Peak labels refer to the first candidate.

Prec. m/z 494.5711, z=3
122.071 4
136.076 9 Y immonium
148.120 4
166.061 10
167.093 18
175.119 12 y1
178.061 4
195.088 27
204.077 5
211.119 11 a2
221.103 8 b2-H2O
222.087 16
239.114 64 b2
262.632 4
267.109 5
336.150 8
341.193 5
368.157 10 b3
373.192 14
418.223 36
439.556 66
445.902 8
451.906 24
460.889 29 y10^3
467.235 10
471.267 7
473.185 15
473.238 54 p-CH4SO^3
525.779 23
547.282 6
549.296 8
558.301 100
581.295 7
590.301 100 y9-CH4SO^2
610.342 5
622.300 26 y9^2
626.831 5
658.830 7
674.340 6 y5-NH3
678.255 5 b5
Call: THEM[Oxidation]YLNVM[Oxidation]RR
Estimated confidence: 90%
Theoretical neutral mass: 1480.6915 Da
Precursor error: -0.0 ppm
Backbone bonds with an ion: 5 of 10
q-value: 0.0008
Taxon: Homo sapiens
Neutral mass: 1480.691 Da
Residues the ladder does not order: M4-Y5, L6-R10

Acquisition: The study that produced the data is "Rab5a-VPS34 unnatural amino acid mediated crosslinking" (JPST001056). Source species: Homo sapiens. The study maps where GTP-bound Rab5a binds the human VPS34 lipid kinase complex II, using a Rab5a mutant carrying the crosslinking unnatural amino acid BrCO6K at position 84. Purified VPS34 alone or complex II was incubated with Rab5a-GTP-BrCO6K. The crosslinked gel band near 126 kDa from each reaction was analysed by LC-MS/MS to identify crosslinked residues. Sample details: material: SDS-PAGE gel band of crosslinked product (~126 kDa); treatment: crosslinking with Rab5a(Q79L)-GTP carrying BrCO6K at position 84; crosslinking partner: VPS34 complex II. Protease: trypsin. The experiment used Orbitrap Fusion Lumos as its mass spectrometer.